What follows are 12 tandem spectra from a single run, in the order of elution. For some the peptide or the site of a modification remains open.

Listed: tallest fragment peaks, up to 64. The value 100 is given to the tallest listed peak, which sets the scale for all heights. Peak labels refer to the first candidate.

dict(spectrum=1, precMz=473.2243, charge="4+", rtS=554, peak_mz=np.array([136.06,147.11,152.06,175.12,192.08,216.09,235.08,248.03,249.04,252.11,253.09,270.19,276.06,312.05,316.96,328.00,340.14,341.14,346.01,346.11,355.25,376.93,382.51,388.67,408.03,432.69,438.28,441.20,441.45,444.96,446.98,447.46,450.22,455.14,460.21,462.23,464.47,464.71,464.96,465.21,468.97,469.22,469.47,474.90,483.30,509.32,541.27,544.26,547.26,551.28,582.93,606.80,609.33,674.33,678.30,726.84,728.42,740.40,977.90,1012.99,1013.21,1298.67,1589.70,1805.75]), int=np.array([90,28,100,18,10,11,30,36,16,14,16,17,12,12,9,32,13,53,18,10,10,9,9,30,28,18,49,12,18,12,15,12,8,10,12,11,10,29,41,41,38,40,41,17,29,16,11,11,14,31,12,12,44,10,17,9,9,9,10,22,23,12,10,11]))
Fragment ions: no ion series assigned
Putative IDs: no peptide assigned

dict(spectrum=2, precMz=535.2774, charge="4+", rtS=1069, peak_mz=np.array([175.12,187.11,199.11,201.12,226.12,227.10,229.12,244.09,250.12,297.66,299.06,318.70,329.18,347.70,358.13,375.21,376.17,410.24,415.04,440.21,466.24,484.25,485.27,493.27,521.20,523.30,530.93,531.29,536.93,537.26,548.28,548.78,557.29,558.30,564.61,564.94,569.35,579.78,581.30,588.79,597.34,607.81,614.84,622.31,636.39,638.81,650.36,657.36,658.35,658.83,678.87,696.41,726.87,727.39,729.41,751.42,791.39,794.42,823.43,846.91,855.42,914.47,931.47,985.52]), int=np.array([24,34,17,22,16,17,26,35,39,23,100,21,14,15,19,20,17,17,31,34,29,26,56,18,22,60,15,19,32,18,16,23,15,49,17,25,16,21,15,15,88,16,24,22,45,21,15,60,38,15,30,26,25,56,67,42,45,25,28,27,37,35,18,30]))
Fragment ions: no ion series assigned
Putative IDs: no peptide assigned

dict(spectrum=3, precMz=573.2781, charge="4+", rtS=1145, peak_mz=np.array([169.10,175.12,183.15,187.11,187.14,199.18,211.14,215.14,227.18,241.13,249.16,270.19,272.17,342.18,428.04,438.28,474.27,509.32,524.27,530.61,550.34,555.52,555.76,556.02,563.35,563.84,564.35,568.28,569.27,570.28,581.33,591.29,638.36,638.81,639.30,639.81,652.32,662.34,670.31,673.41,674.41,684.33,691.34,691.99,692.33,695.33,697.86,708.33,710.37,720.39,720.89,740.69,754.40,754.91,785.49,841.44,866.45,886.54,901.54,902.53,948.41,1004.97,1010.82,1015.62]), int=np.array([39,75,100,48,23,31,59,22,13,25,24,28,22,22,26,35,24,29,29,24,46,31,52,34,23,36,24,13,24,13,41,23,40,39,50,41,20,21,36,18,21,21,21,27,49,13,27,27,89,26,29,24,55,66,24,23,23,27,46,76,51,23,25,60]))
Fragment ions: no ion series assigned
Putative IDs: no reliable match

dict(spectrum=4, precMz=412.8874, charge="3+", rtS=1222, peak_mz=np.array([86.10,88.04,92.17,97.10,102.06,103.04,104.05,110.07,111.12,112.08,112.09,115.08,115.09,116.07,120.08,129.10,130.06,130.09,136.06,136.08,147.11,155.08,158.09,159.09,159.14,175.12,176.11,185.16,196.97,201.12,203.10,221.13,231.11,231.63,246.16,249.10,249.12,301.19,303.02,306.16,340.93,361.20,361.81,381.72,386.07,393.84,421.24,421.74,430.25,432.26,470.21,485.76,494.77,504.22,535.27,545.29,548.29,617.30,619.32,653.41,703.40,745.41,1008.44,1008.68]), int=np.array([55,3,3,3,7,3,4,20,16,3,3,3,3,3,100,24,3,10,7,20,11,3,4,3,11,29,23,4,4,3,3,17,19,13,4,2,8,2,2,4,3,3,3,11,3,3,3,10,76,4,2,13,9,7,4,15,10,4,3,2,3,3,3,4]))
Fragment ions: 86.10 immonium L/I; 102.06 immonium E; 112.09 immonium R-17; 120.08 immonium F; 155.08 int(PG); 158.09 y1-17; 175.12 y1; 221.13 a2; 231.11 b2-18; 249.12 b2; 381.72 y7(2+); 421.74 y8-17(2+); 430.25 y8(2+); 485.76 y9-18(2+); 494.77 y9(2+); 545.29 y10(2+); 745.41 y7-17
Putative IDs:
1. FTEPGGGFLRR 0.90

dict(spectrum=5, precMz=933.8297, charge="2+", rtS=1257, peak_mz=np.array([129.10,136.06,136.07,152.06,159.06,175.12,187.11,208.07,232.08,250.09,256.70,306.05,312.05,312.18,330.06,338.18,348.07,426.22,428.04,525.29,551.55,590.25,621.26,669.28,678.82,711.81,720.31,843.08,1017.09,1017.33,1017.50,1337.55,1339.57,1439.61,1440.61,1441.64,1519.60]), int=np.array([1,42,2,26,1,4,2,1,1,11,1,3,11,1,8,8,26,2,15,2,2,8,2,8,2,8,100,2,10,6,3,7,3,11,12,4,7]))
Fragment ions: no ion series assigned
Putative IDs: no reliable match

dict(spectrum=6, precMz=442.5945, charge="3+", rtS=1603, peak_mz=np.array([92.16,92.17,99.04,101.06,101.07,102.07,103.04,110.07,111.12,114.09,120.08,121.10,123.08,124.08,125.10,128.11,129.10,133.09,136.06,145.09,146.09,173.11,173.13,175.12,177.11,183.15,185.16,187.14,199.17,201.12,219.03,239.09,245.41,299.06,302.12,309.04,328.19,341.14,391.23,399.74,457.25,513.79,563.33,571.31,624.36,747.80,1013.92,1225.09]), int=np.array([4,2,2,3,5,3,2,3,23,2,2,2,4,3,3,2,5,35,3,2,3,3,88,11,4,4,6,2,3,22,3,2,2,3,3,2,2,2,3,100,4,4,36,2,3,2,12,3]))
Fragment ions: 173.13 a2; 175.12 y1; 201.12 b2; 328.19 int(VLD); 391.23 y6-17(2+); 399.74 y6(2+); 457.25 y7(2+); 513.79 y8(2+); 563.33 y9(2+); 571.31 y4-17; 624.36 int(PLAWR)
Putative IDs:
1. TVVLDPLAWRR 0.85

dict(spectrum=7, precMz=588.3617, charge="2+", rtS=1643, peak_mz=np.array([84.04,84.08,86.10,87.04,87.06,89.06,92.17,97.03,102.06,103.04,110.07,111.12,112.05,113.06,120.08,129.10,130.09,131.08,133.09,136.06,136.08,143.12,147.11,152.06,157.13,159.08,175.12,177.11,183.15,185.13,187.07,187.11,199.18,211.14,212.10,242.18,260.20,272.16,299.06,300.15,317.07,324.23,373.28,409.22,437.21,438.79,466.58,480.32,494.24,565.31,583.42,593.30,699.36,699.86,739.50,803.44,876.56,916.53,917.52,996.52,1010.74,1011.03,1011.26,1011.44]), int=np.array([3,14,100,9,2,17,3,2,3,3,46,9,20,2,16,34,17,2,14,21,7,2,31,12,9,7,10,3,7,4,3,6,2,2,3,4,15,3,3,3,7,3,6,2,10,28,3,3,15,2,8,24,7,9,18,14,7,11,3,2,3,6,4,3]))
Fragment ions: no ion series assigned
Putative IDs: no peptide assigned

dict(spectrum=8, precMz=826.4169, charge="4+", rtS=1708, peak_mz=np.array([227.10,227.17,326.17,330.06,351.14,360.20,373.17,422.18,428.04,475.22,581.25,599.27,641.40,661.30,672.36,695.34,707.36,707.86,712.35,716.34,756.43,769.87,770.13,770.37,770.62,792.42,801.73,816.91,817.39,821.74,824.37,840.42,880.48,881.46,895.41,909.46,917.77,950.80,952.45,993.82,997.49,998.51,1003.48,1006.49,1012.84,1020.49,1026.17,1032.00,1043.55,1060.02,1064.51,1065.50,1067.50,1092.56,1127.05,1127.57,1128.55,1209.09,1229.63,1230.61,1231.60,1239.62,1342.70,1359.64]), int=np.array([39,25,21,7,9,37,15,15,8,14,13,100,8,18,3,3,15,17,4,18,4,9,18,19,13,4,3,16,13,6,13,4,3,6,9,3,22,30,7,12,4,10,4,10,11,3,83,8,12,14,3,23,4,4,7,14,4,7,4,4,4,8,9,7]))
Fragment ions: no ion series assigned
Putative IDs: not identified

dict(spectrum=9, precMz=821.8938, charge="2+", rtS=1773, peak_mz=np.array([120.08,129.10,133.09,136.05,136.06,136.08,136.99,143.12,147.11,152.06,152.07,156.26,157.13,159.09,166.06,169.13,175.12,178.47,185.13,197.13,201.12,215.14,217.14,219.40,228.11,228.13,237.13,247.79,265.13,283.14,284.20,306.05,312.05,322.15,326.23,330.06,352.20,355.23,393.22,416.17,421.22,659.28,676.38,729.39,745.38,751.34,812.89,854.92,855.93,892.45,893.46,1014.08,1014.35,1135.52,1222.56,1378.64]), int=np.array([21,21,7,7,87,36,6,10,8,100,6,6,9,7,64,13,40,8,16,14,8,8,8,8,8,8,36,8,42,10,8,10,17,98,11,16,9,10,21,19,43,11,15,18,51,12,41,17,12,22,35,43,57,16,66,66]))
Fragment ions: 120.08 immonium F; 175.12 y1; 812.89 prec-18(2+)
Putative IDs:
1. ERGTM(+15.99)AFERGSVMR 0.15
2. ERGTMAFERGSVM(+15.99)R 0.10
The fragments leave the site open.

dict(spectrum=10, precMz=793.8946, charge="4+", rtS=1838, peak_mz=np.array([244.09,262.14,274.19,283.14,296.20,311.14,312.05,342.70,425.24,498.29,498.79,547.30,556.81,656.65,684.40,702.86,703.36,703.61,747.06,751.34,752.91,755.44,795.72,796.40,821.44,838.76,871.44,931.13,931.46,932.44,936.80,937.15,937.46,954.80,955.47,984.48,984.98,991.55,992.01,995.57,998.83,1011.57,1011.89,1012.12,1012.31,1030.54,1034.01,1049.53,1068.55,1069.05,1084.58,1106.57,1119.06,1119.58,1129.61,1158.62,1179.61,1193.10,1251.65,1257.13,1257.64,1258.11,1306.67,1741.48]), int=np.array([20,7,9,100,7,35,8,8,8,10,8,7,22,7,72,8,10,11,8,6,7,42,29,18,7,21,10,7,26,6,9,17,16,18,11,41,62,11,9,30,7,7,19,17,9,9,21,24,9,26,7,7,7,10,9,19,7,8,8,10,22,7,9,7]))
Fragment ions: 262.14 y2; 283.14 a2; 311.14 b2; 547.30 y5; 931.13 y25(3+); 954.80 y26(3+); 991.55 y9; 992.01 y17(2+); 1049.53 y18(2+); 1179.61 y20(2+); 1251.65 y22(2+)
Putative IDs:
1. YFASSDGSFIDQDVHRVWAPFTVTAIDK 0.85

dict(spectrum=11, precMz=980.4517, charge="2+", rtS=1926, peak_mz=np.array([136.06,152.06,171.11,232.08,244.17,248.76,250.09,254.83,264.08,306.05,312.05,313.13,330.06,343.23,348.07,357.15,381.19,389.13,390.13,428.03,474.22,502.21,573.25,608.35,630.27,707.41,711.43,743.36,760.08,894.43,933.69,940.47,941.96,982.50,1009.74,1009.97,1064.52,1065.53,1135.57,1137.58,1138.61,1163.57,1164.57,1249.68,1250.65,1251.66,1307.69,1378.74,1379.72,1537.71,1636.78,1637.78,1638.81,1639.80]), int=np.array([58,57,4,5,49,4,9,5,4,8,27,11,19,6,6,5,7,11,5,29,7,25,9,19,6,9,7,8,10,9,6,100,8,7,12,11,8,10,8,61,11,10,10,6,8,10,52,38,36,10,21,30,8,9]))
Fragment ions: 244.17 y2; 343.23 y3; 389.13 b4; 474.22 a5; 502.21 b5; 573.25 b6; 608.35 y6; 630.27 b7; 743.36 b8
Putative IDs:
1. CGPMLAGLAES(+79.97)LEHGAVPK 0.90

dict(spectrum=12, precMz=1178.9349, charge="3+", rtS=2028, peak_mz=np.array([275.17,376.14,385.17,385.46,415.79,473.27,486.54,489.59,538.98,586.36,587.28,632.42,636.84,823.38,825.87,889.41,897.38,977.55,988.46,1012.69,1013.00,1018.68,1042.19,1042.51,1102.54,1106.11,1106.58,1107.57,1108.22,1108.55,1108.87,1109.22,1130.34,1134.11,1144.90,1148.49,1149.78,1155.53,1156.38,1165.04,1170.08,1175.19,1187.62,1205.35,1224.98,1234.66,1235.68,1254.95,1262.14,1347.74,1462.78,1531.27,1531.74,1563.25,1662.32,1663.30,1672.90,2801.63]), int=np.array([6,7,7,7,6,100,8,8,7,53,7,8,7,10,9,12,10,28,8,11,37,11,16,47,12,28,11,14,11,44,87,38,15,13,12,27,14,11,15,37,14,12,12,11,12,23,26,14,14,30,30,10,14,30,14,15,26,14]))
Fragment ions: 275.17 y3; 376.14 int(PM(+15.99)M); 473.27 y5; 586.36 y6; 977.55 y9; 1106.58 y10; 1108.22 y31(3+); 1234.66 y11; 1347.74 y12; 1462.78 y13; 1531.74 b28(2+); 1672.90 y15
Putative IDs:
1. VLPTPM(+15.99)MNIINGGAHADNPIDIQEFMILPTGAK 0.45
2. VLPTPMM(+15.99)NIINGGAHADNPIDIQEFMILPTGAK 0.45
The fragments leave the site open.

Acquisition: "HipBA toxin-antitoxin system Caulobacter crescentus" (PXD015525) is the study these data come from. The sample was obtained from Caulobacter vibrioides NA1000. The sample: strain: NA1000; material: cells; genotype: wild type; time: exponential phase; medium: PYE; extract: SCX fraction, IMAC phosphopeptide enrichment. Enzyme used for proteolysis: trypsin. Instrument = Q Exactive; fragmentation = HCD.